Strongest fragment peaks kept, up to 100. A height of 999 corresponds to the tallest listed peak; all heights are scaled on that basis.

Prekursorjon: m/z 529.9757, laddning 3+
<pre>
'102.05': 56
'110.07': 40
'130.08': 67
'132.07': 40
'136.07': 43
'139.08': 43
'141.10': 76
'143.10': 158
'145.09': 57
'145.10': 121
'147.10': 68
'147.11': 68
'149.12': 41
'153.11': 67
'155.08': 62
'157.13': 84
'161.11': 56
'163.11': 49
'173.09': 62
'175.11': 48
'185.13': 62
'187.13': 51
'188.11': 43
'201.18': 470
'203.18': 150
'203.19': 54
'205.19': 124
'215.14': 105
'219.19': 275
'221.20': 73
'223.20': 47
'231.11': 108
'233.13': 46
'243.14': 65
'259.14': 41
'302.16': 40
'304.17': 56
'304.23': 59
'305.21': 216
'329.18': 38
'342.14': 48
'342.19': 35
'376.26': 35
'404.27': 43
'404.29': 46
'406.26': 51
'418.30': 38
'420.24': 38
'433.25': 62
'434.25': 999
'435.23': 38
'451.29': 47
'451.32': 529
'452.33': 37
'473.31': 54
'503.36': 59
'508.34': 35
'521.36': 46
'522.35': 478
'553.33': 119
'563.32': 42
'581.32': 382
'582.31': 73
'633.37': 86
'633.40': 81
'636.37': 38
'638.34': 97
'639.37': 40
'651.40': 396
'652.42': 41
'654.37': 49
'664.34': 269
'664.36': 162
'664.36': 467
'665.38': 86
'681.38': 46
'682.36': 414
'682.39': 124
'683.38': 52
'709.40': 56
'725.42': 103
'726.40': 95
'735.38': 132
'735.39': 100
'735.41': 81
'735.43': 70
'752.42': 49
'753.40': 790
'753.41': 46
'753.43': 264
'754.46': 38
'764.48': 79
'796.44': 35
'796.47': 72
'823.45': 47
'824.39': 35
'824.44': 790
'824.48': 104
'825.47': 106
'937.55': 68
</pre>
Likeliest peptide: [iTRAQ8plex]-EFTAAIEAK[iTRAQ8plex] - very high
Molecular formula: C58[13C]14H118N16[15N]2O21; Precursor mass error: -4.8 ppm; Explained intensity: 43%; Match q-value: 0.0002; Measured neutral mass: 1586.905 Da; Residues the ladder does not order: none
Peak annotations:
451.32 y1
522.35 y2
651.40 y3
764.48 y4
434.25 b1
581.32 b2
682.36 b3
753.41 b4
824.44 b5
937.55 b6
563.32 b2-H2O
664.36 b3-H2O
735.39 b4-H2O
406.26 a1
553.33 a2
654.37 a3
102.05 E immonium
305.21 tag ion

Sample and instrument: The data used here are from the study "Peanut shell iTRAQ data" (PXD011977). The biological material was derived from Arachis hypogaea. Recorded for this sample: run type: fraction series; material: shell; extract: high-pH reversed-phase peptide fraction; itraq channels: mixed treatment conditions. Protein digestion was performed with trypsin. The spectra were recorded on TripleTOF 5600.